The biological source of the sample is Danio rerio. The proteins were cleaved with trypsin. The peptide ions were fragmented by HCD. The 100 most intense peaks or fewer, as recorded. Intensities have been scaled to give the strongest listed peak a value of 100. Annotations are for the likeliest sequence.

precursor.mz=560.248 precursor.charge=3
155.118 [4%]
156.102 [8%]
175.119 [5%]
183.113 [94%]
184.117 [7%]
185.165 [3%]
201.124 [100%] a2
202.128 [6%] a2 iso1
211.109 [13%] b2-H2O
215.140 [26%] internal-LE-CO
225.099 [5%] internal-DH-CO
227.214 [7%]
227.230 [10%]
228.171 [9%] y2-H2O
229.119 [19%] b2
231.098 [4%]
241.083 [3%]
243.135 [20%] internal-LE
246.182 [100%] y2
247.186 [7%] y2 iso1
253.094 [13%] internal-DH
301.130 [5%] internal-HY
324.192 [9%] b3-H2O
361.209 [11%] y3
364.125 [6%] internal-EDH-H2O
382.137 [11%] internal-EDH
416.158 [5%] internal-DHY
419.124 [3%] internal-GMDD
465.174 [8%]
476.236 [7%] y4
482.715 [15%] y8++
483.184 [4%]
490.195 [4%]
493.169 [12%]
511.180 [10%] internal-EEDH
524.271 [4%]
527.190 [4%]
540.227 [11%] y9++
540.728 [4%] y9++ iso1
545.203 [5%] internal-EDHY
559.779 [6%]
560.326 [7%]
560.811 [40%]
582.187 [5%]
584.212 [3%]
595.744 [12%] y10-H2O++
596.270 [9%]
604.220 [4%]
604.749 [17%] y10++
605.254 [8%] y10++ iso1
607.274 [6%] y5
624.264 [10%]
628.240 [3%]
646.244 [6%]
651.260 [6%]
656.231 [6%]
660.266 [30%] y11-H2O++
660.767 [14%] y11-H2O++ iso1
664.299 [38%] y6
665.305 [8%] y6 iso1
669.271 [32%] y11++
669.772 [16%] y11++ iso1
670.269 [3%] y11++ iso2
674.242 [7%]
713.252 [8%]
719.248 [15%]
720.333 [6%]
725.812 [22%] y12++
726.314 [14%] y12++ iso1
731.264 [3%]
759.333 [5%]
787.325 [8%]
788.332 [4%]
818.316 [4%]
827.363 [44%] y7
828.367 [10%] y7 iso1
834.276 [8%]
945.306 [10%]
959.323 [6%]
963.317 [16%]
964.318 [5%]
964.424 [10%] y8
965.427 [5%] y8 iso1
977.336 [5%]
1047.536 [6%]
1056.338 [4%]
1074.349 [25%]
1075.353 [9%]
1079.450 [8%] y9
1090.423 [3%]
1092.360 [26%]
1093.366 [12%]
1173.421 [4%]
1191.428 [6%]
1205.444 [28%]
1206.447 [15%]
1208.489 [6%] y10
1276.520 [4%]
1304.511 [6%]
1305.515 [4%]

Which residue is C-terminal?
Lysine [K].

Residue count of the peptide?
14 residues long.

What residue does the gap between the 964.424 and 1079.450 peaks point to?
Taking the difference yields 115.026, in agreement with aspartate (D), residue mass 115.027.

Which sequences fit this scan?
EVLEEDHYGMDDVK
Confidence: 99%

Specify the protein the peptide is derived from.
Lon protease homolog, mitochondrial (lonp1, A0A0R4IH79), residues 499 to 512.

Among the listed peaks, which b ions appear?
b2.

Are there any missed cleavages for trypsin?
None.